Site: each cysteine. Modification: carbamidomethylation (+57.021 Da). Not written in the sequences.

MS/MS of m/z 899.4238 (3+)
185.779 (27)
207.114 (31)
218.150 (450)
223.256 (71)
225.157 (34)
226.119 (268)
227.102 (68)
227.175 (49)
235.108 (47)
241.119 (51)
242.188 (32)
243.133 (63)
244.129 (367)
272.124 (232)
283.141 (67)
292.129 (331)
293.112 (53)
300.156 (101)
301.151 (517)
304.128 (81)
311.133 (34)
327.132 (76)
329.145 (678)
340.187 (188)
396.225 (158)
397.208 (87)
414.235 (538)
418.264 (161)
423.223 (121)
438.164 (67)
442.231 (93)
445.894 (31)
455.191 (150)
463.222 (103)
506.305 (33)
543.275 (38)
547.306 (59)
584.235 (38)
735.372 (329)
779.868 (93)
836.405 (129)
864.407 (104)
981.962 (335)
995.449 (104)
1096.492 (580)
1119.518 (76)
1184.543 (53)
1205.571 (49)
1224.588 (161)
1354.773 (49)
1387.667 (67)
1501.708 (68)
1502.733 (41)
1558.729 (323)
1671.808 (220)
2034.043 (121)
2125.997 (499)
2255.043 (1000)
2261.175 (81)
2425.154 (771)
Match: N[Deamidated]GVGIEYYQLGNYKTMEGMESIAK
Estimated probability: 90%
Elemental formula: C118H182N28O40S2
Cleavages seen: 17 of 23
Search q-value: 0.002
Neutral mass: 2695.250 Da
Order not fixed by the main ion series: N1-V3, Y8-Q9, G18-M19, S21-I22, A23-K24
Fragment assignments: y19 2255.04, y21 2425.15, b4 329.15, y10 1096.49, a5 414.24, a4 301.15, y18 2126.00, y2 218.15, a3 244.13, y17^2+ 981.96, internal YQ 292.13, y7 735.37, y14 1558.73, b3 272.12, y15 1671.81, y4 418.26, y11 1224.59, internal YYQ 455.19, y15^2+ 836.41, y9 995.45, y8 864.41, internal GIEY 463.22, internal GIE 300.16, b5 442.23, y14^2+ 779.87, y19-NH3^2+ 1119.52, internal YY 327.13, y13 1501.71, y12 1387.67, internal IE 243.13, y5 547.31, y20^2+ 1184.54, internal EY 293.11, internal EYYQ 584.24, b4-H2O 311.13

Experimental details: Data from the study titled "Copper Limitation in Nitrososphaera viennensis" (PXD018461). Material from Nitrososphaera viennensis EN76 was analysed. Experimental condition: strain: EN76; material: cells; treatment: copper limitation (TETA chelator); time: 13 days; extract: TRIzol protein extract. The peptides result from digestion with trypsin. The instrument was Q Exactive Plus. The software merged each recognised isotope cluster into one peak at charge 1.